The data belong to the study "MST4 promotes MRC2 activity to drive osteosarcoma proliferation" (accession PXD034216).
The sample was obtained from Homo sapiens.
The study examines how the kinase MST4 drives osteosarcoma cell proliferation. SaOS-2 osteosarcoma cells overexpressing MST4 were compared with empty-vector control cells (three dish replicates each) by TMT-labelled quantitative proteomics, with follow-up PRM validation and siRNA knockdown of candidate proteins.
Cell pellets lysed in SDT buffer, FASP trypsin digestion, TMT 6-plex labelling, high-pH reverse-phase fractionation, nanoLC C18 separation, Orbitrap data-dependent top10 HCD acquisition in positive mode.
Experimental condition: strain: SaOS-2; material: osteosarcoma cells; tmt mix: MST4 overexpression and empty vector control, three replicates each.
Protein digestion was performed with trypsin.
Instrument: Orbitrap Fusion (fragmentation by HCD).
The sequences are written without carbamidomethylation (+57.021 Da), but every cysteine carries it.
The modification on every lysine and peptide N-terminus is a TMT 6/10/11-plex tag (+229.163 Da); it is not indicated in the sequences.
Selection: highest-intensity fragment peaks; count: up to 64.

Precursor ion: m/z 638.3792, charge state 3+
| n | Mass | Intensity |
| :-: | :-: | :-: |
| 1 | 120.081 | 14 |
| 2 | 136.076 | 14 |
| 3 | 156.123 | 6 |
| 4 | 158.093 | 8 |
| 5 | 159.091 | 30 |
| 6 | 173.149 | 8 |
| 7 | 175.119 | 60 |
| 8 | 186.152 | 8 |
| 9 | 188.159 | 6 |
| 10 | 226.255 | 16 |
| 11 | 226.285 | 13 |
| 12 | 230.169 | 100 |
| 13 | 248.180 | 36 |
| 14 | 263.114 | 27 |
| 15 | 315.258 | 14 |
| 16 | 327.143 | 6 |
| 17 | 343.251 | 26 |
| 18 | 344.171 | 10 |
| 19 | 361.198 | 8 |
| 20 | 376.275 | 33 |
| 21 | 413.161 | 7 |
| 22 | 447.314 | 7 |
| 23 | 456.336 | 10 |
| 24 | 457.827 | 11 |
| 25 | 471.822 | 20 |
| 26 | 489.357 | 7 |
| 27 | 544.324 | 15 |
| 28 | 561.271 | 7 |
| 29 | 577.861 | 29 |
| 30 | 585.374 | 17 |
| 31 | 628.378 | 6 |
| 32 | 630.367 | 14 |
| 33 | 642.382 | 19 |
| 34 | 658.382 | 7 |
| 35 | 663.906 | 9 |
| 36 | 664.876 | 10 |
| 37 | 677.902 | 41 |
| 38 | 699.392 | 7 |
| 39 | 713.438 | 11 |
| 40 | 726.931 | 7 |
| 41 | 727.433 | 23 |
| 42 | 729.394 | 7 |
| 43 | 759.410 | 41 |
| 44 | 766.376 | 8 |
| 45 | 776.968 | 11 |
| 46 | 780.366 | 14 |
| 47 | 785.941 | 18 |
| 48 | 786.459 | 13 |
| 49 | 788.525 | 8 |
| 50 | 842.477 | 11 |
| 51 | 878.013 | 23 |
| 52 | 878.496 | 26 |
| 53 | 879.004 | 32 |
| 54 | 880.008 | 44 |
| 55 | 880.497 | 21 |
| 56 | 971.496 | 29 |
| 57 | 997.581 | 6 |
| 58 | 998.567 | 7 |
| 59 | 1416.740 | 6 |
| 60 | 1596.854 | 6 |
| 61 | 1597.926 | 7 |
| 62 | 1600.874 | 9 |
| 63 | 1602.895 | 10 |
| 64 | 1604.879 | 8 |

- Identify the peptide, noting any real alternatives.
  LLEKPDEAVVWR
Confidence in the match: secure, 99%

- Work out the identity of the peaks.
  y1-NH3 at 158.093, immonium W at 159.091, y1 at 175.119, tag ion at 230.169, a1 at 315.258, b1 at 343.251, y2-NH3 at 344.171, y2 at 361.198, b2 at 456.336, b4²⁺ at 471.822, b6²⁺ at 577.861, b3 at 585.374, y5 at 630.367, b7²⁺ at 642.382, y9²⁺ at 664.876, b8²⁺ at 677.902, b9²⁺ at 727.433, y10²⁺ at 729.394, y6 at 759.410, b10²⁺ at 776.968, y11²⁺ at 785.941, y8 at 971.496